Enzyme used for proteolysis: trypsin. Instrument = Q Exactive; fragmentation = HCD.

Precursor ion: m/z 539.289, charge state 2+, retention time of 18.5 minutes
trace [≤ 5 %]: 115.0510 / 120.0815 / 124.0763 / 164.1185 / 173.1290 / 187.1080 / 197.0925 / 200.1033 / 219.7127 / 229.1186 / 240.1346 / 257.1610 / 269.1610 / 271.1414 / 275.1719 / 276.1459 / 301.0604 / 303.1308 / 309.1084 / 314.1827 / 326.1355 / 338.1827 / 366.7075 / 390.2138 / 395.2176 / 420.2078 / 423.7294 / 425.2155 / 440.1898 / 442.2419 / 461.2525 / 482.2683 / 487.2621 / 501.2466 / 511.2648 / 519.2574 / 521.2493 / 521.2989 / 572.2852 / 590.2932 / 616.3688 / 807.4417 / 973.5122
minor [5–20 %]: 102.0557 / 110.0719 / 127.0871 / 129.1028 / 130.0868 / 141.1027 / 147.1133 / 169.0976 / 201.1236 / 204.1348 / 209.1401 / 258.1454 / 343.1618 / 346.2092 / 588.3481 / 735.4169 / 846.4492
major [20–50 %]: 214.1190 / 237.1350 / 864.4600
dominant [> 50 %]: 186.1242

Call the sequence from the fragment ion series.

In neutral form, the 2+ precursor at m/z 539.289 has a mass of 1076.563 Da.

Beginning at water plus a proton (19.018), read the y ions from the C-terminus:
y1 147.1133: +128.0955 = K
y2 275.1719: +128.0586 = Q
y3 346.2092: +71.0373 = A
y? 588.3481: +242.1389 = a mass that would fit E + L/I, or K + N
y? 735.4169: +147.0688 = F
y? 864.4600: +129.0431 = E
The last y ion falls 213.11 short of MH+, which corresponds to a mass that would fit G + R, or N + V

b series, reading in from the N-terminus, initial value a proton (1.007):
b2 214.1190: +213.1117 = a mass that would fit G + R, or N + V
b3 343.1618: +129.0428 = E

From these steps alone: [gap 213.1117]EF[gap 242.1389]AQK.

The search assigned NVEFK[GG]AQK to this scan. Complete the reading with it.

The gap of 213.1117 is NV, calculated 213.111.
The gap of 242.1389 is K[GG], calculated 242.138.
The whole peptide comes to 1076.561 Da, against 1076.563 measured.

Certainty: 0.99
Peak assignments:
102.0557 → immonium E
120.0815 → immonium F
129.1028 → y(1)-H2O
130.0868 → y(1)-NH3
147.1133 → y(1)
186.1242 → a(2)
197.0925 → b(2)-NH3
200.1033 → internal AQ
201.1236 → internal VE-CO
214.1190 → b(2)
229.1186 → internal VE
257.1610 → y(2)-H2O
258.1454 → y(2)-NH3
275.1719 → y(2)
314.1827 → internal K[GG]A
326.1355 → b(3)-NH3
343.1618 → b(3)
346.2092 → y(3)
390.2138 → internal FK[GG]
423.7294 → y(6)-H2O++
442.2419 → internal K[GG]AQ
461.2525 → internal FK[GG]A
482.2683 → y(7)++
501.2466 → internal EFK[GG]-H2O
519.2574 → internal EFK[GG]
588.3481 → y(4)
590.2932 → internal EFK[GG]A
735.4169 → y(5)
846.4492 → y(6)-H2O
864.4600 → y(6)